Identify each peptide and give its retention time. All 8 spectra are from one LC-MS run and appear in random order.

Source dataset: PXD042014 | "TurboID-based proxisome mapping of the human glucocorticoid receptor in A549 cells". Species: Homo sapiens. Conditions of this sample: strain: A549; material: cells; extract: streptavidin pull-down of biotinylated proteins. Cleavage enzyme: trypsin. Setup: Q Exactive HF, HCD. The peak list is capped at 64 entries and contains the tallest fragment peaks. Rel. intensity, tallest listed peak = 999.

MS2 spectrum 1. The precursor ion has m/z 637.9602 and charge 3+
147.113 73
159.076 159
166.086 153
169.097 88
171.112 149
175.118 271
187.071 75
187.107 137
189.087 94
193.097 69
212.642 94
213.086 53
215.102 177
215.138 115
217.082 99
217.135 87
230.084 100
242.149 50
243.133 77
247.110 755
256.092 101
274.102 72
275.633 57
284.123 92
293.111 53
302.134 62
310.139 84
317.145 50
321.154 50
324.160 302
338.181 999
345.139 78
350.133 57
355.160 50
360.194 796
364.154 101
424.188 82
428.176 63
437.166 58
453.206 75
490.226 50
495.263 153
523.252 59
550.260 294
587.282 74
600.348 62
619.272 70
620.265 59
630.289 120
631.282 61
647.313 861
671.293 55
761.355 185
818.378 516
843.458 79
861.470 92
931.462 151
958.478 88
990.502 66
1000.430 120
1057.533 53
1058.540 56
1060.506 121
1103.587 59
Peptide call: VDSAATSGYEIGNPPDYR (0.99)
Identified fragments:
ion	m/z
SA internal	159.076
IG internal	171.112
y1	175.118
a2	187.107
TS internal	189.087
PD internal	213.086
b2	215.102
EI-CO internal	215.138
EI internal	243.133
DSA-H2O internal	256.092
DSA internal	274.102
y4^2+	275.633
b3-H2O	284.123
YE internal	293.111
b3	302.134
PPD internal	310.139
ATSG internal	317.145
y2-NH3	321.154
y5^2+	324.160
y2	338.181
DSAA internal	345.139
GYE internal	350.133
b4-H2O	355.160
SGYE internal	437.166
y3	453.206
y4	550.260
y5-NH3	630.289
y5	647.313
b8-H2O	671.293
y6	761.355
y7	818.378
y8	931.462
y9	1060.506
Elution time: 41.8 minutes

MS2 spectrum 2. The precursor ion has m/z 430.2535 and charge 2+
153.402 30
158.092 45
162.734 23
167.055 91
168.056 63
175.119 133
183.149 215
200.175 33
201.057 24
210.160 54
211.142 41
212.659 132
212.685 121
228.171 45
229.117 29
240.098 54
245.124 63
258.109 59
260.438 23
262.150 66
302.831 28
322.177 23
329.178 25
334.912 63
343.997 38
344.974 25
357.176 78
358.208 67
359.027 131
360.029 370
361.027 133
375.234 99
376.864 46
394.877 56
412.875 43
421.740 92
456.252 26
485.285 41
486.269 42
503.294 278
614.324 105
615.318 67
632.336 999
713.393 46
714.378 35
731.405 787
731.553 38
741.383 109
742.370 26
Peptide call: KVEQLSR (0.99)
Identified fragments:
ion	m/z
y1-NH3	158.092
y1	175.119
a2	200.175
b2-H2O	210.160
b2-NH3	211.142
b2	228.171
VE internal	229.117
EQ-H2O internal	240.098
y2-NH3	245.124
EQ internal	258.109
y2	262.150
VEQ internal	357.176
y3-NH3	358.208
y3	375.234
prec-NH3^2+	421.740
y4-H2O	485.285
y4-NH3	486.269
y4	503.294
y5-H2O	614.324
y5	632.336
y6-H2O	713.393
y6-NH3	714.378
y6	731.405
Elution time: 15.0 minutes

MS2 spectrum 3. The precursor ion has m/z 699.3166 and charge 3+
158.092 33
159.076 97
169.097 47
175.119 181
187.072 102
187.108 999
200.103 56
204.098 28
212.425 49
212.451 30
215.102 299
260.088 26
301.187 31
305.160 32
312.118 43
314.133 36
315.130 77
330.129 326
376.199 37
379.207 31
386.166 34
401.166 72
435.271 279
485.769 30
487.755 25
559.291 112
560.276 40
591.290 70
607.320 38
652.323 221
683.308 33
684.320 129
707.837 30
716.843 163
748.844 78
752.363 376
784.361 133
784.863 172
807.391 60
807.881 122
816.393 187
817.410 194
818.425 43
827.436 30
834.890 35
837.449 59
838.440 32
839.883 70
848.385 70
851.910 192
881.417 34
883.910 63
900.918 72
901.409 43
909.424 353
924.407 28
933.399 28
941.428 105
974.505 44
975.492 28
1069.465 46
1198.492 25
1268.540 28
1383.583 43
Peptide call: DVDAQAEGEGSRPSM[Oxidation]DLFR (0.98)
Identified fragments:
ion	m/z
y1-NH3	158.092
DA-CO internal	159.076
y1	175.119
DA internal	187.072
a2	187.108
AQ internal	200.103
b2	215.102
y2-NH3	305.160
b3-H2O	312.118
DAQ internal	315.130
b3	330.129
DAQA internal	386.166
b4	401.166
y3	435.271
y10-CH4SO^2+	559.291
y10^2+	591.290
y12-CH4SO^2+	652.323
y12^2+	684.320
y13-CH4SO^2+	716.843
y13^2+	748.844
y6	784.361
y15-CH4SO^2+	816.393
y15-NH3^2+	839.883
y15^2+	848.385
y16-CH4SO^2+	851.910
y7	881.417
y16^2+	883.910
y17-CH4SO^2+	909.424
y17^2+	941.428
b12-NH3	1198.492
Elution time: 38.6 minutes

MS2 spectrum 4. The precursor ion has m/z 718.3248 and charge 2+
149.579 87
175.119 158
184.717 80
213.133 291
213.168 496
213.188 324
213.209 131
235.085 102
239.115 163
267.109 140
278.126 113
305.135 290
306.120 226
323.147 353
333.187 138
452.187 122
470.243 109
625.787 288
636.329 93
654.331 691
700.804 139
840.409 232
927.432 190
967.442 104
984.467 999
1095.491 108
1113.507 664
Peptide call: ANHEGSWPSHGTR (0.99)
Identified fragments:
ion	m/z
y1	175.119
HE-CO internal	239.115
HE internal	267.109
b3-H2O	305.135
b3-NH3	306.120
b3	323.147
y3	333.187
b4	452.187
y4	470.243
y11^2+	625.787
y6-H2O	636.329
y6	654.331
y7	840.409
y8	927.432
y9-NH3	967.442
y9	984.467
y10-H2O	1095.491
y10	1113.507
Elution time: 16.7 minutes

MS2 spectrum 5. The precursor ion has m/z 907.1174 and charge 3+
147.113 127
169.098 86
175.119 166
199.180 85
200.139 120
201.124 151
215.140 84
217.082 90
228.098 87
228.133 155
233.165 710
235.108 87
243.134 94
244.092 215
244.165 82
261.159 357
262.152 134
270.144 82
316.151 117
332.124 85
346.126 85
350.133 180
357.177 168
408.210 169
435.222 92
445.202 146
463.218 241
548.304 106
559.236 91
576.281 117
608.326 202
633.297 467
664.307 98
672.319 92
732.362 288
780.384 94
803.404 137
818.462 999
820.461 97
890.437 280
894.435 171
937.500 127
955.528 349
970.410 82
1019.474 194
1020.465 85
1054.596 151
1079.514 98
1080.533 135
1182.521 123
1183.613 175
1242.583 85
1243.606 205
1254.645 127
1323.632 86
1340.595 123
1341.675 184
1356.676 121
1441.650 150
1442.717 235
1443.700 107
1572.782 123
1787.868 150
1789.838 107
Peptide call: LFSDIENISEETSAEVHPISLSSSK (0.99)
Identified fragments:
ion	m/z
y1	147.113
NI-CO internal	200.139
IS internal	201.124
IE-CO internal	215.140
SE internal	217.082
NI internal	228.133
a2	233.165
FS internal	235.108
IE internal	243.134
EN internal	244.092
b2	261.159
SDI internal	316.151
FSD-H2O internal	332.124
SEE internal	346.126
FSD internal	350.133
IEN internal	357.177
y4	408.210
a4	435.222
b4-H2O	445.202
b4	463.218
y6	608.326
y8	818.462
y17^2+	894.435
y9-H2O	937.500
y9	955.528
y10	1054.596
y11	1183.613
b23^2+	1243.606
y17	1787.868
Elution time: 59.7 minutes

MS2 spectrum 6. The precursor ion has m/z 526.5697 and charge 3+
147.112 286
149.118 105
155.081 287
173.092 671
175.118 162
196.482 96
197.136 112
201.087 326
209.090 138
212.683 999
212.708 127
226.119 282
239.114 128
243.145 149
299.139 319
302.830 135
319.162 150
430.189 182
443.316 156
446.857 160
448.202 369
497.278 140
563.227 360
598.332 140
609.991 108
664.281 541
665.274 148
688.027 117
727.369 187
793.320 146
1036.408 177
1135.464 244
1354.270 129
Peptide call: AENKVENETDEGDK (0.99)
Identified fragments:
ion	m/z
y1	147.112
a2	173.092
b2	201.087
NK internal	243.145
y3	319.162
y4-H2O	430.189
y4	448.202
y5	563.227
y6	664.281
y7	793.320
y9	1036.408
y10	1135.464
Elution time: 16.4 minutes

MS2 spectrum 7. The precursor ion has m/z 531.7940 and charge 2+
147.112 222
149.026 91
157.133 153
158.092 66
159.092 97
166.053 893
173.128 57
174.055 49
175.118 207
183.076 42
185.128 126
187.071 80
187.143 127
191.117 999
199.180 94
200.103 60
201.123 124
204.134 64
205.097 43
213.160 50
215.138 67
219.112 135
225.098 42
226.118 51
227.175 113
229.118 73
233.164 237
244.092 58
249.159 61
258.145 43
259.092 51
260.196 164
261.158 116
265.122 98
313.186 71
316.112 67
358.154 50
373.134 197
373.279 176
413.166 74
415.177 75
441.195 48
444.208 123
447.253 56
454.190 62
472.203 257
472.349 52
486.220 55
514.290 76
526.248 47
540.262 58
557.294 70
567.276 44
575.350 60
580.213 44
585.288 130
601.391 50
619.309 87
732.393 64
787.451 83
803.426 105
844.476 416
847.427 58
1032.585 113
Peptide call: AFGGEEVILK (0.99)
Identified fragments:
ion	m/z
y1	147.112
a2	191.117
b2	219.112
GGE internal	244.092
y2	260.196
GEE internal	316.112
GGEE internal	373.134
y3	373.279
y4	472.349
y5	601.391
y7	787.451
y8	844.476
Elution time: 42.1 minutes

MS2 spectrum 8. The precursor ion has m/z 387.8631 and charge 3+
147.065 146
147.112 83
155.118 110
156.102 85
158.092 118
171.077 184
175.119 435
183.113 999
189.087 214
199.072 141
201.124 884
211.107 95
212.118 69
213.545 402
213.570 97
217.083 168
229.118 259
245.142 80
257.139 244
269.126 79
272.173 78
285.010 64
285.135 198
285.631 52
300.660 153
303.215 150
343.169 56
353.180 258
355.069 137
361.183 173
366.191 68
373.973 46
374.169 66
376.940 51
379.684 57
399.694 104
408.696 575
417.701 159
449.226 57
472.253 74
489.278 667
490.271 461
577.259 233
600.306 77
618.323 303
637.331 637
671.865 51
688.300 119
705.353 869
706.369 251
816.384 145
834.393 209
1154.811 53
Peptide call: EVVESEGERK (0.99)
Identified fragments:
ion	m/z
y1	147.112
ES-CO internal	189.087
ES-H2O internal	199.072
a2	201.124
b2-H2O	211.107
ES internal	217.083
b2	229.118
y4^2+	245.142
y5-H2O^2+	300.660
y2	303.215
y6^2+	353.180
y7-H2O^2+	408.696
y7^2+	417.701
y4-NH3	472.253
y4	489.278
y5-H2O	600.306
y5	618.323
y6	705.353
y7-H2O	816.384
y7	834.393
Elution time: 15.1 minutes